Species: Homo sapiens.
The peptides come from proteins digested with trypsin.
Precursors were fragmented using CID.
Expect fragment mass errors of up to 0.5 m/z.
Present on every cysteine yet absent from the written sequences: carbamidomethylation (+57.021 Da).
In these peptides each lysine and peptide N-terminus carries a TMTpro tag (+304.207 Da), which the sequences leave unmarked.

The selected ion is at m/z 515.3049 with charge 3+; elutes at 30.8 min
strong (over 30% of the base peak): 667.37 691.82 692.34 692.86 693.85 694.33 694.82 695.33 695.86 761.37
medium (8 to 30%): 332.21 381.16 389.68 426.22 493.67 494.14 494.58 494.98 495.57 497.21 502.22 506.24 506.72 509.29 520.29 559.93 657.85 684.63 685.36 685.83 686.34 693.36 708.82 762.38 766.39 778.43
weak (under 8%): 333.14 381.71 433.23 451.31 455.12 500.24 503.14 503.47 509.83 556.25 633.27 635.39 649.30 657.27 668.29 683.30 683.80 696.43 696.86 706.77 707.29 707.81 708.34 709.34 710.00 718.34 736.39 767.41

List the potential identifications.
QSFVPVRPGPR, probability 0.95

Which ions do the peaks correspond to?
667.37 -> b3; 426.22 -> y4; 509.29 -> precursor-H2O+++; 766.39 -> b4; 685.36 -> b10++; 559.93 -> b7++; 778.43 -> y7; 389.68 -> y7++; 502.22 -> b2-H2O; 520.29 -> b2; 433.23 -> b1; 556.25 -> y10++; 649.30 -> b3-H2O; 668.29 -> b3 isotope; 767.41 -> b4 isotope